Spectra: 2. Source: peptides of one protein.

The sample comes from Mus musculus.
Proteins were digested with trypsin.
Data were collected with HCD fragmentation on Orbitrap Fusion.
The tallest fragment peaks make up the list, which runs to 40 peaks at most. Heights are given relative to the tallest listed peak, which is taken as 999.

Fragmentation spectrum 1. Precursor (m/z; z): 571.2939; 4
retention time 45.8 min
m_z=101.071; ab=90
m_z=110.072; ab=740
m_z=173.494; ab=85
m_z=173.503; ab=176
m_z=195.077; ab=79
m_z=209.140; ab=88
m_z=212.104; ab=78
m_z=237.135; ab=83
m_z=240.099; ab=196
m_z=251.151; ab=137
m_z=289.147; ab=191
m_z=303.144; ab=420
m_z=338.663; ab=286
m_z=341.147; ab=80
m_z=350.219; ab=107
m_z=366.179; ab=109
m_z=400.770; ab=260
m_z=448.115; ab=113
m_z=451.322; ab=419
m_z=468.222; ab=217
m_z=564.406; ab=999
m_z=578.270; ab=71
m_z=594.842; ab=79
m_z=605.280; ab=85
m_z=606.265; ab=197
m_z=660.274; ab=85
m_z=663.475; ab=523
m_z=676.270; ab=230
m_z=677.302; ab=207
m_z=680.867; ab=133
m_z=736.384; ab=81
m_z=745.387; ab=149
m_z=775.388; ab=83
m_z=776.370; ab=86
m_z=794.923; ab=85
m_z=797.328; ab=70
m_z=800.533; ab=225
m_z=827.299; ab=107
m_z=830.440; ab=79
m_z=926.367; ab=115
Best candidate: QQTQHAVEGDC[Carbamidomethyl]DIHVLK[TMTpro]
Probability correct: 99%
Could also be: nothing close
Peaks accounted for: 101.071: a1 | 110.072: immonium H | 209.140: HV-CO internal | 237.135: HV internal | 240.099: b2-NH3 | 251.151: IH internal | 303.144: b5-H2O^2+ | 338.663: b6-H2O^2+ | 341.147: b3-NH3 | 350.219: IHV internal | 366.179: DIH internal | 400.770: y4^2+ | 448.115: GDC[Carbamidomethyl]D internal | 451.322: y1 | 468.222: b4-H2O | 564.406: y2 | 594.842: y7^2+ | 605.280: b5-H2O | 606.265: b5-NH3 | 663.475: y3 | 676.270: b12-H2O^2+ | 677.302: b6-NH3 | 680.867: y9^2+ | 736.384: y10-H2O^2+ | 745.387: y10^2+ | 775.388: b7-H2O | 776.370: b7-NH3 | 794.923: y11^2+ | 800.533: y4 | 830.440: y12^2+

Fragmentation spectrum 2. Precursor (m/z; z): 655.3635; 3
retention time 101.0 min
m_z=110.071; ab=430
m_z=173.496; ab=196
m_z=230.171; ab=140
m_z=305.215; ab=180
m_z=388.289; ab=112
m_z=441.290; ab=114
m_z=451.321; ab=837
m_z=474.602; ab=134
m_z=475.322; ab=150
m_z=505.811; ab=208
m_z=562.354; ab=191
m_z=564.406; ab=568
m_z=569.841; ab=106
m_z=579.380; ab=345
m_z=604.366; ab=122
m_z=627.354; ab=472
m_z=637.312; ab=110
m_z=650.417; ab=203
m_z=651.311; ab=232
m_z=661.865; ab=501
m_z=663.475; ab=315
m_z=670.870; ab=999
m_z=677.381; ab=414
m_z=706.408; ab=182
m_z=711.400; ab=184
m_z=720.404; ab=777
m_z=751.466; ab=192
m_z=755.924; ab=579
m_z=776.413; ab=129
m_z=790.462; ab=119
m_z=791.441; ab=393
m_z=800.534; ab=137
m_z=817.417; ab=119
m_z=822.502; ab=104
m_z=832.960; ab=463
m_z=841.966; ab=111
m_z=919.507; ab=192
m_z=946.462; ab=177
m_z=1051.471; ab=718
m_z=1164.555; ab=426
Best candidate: [TMTpro]-AVEGDC[Carbamidomethyl]DIHVLK[TMTpro]
Probability correct: 99%
Could also be: nothing close
Peaks accounted for: 110.071: immonium H | 305.215: cleaved tag | 451.321: y1 | 475.322: b2 | 564.406: y2 | 604.366: b3 | 651.311: b9^2+ | 663.475: y3 | 776.413: b5 | 800.534: y4 | 1051.471: b7 | 1164.555: b8

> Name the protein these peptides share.
Alpha-2-HS-glycoprotein (AHSG, P12763, Bos taurus).

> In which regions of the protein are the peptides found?
QQTQHAVEGDCDIHVLK (104-120), AVEGDCDIHVLK (109-120).

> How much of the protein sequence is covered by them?
Sequence coverage: 17/359 residues, 5%.